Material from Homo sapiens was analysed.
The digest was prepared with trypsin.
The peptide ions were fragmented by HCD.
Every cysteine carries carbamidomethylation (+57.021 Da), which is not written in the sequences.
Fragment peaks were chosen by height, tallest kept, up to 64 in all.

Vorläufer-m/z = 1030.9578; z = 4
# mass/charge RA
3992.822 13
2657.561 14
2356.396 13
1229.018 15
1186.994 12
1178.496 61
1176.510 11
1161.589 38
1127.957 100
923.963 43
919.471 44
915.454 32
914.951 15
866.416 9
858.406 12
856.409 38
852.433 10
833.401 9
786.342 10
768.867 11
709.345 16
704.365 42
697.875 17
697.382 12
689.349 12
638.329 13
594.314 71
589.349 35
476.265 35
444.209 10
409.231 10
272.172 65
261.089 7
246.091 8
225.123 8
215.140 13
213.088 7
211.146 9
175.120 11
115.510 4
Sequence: RYGVLDTNIENM(ox)ELTPLEQDDEDDDNTLFDANHPR
Certainty: 0.90
Mods: oxidation on M12
Theoretical neutral mass: 4119.8240 Da
Precursor mass error: -5.3 ppm
Intensity explained: 58%
Backbone bonds with an ion: 14 of 34
Protein match: Membrane protein FAM174A (FAM174A, Q8TBP5)
Protein positions: 155-189
Taxon: Homo sapiens
Assignments: 175.12 y1 +R, 272.17 y2 +P, 409.23 y3 +H, 594.31 y5 +AN, 709.35 y6 +D, 856.41 y7 +F, 1178.50 y20^2, 1229.02 y21^2 +T, 476.27 b4, 589.35 b5 +L, 704.37 b6 +D, 919.47 b8 +TN, 1161.59 b10 +IE, 638.33 b11^2 +N, 211.15 internal PL, 215.14 internal LT, 444.21 internal LDTN